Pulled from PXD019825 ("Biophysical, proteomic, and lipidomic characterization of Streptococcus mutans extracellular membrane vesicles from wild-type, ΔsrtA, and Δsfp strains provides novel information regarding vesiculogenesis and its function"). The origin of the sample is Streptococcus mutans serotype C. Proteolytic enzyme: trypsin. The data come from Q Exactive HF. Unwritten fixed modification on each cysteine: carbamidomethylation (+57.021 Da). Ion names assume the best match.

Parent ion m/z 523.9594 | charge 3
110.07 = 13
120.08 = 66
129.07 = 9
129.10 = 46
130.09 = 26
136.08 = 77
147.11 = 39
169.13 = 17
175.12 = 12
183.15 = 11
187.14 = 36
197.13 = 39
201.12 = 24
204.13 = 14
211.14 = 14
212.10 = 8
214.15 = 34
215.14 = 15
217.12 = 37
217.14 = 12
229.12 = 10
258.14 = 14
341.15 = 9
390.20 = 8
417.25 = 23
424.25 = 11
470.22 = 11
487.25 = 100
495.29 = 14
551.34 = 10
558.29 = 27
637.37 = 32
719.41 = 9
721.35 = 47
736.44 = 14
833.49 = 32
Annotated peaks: y1 +K = 147.11, y3 +NE = 390.20, y4 +P = 487.25, y5 +A = 558.29, y6 +Y = 721.35, b5 = 551.34, b7 +NA = 736.44, y1-H2O = 129.10, y1-NH3 = 130.09, y2-H2O = 258.14, y4-NH3 = 470.22, b7-NH3 = 719.41, a2 = 214.15, int. IP-CO = 183.15, int. IP = 211.14, int. PN = 212.10, int. PNE = 341.15, int. PLVN = 424.25, int. PLVNA = 495.29, Y immonium = 136.08
Peptide candidates:
1) QIPLVNAIYAPNEK - 0.99
Modified residues: none | Calculated mass: 1568.8562 Da | Cleavages seen: 7 of 13 | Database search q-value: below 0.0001 | Protein match: Citrate lyase subunit beta (citE, A0AAX1K3W3) | Taxon: Streptococcus mutans | Observed mass: 1568.856 Da | Order taken from the database: Q1-V5, N6-A7, N12-E13